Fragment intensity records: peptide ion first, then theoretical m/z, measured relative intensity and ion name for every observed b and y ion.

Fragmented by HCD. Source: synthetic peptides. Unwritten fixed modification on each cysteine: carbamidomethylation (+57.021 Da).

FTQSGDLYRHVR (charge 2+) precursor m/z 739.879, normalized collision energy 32
175.119 | 64 (y1); 249.123 | 8 (b2); 274.187 | 10 (y2); 377.182 | 4 (b3); 411.246 | 24 (y3);
422.251 | 100 (y6 2+); 464.214 | 3 (b4); 479.764 | 5 (y7 2+); 508.275 | 5 (y8 2+); 551.791 | 7 (y9 2+);
567.347 | 2 (y4); 603.289 | 6 (b10 2+); 615.821 | 12 (y10 2+); 652.823 | 4 (b11 2+); 666.344 | 15 (y11 2+);
730.411 | 2 (y5); 749.346 | 1 (b7); 843.495 | 13 (y6); 912.410 | 2 (b8); 958.522 | 1 (y7);
1015.543 | 2 (y8); 1068.511 | 11 (b9); 1102.575 | 4 (y9); 1205.570 | 8 (b10); 1230.634 | 1 (y10);
1304.638 | 21 (b11)

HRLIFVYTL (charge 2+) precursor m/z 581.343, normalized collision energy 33
132.102 | 18 (y1); 233.150 | 45 (y2); 294.167 | 6 (b2); 334.206 | 27 (b5 2+); 383.740 | 19 (b6 2+);
465.271 | 14 (b7 2+); 520.335 | 12 (b4); 667.404 | 51 (b5); 766.472 | 100 (b6); 929.536 | 52 (b7)

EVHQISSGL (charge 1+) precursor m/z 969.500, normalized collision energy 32
363.187 | 4 (y4); 366.177 | 70 (b3); 494.236 | 100 (b4); 607.320 | 48 (b5); 694.352 | 16 (b6);
741.389 | 24 (y7); 838.405 | 6 (b8)

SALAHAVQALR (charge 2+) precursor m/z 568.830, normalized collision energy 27
159.076 | 12 (b2); 175.119 | 14 (y1); 272.160 | 51 (b3); 288.203 | 5 (y2); 343.198 | 18 (b4);
359.240 | 8 (y3); 397.735 | 100 (y7 2+); 425.233 | 1 (b9 2+); 433.254 | 56 (y8 2+); 480.257 | 32 (b5);
481.775 | 1 (b10 2+); 487.299 | 20 (y4); 489.796 | 58 (y9 2+); 525.314 | 11 (y10 2+); 551.294 | 28 (b6);
586.367 | 48 (y5); 650.362 | 10 (b7); 657.404 | 96 (y6); 778.421 | 6 (b8); 794.463 | 94 (y7);
849.458 | 8 (b9); 865.500 | 45 (y8); 962.542 | 6 (b10); 978.584 | 9 (y9)

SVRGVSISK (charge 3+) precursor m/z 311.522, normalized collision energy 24
147.113 | 85 (y1); 234.145 | 100 (y2); 347.229 | 25 (y3); 373.730 | 47 (y7 2+); 400.230 | 22 (b4);
423.264 | 70 (y8 2+); 434.261 | 79 (y4); 499.299 | 37 (b5); 586.331 | 28 (b6)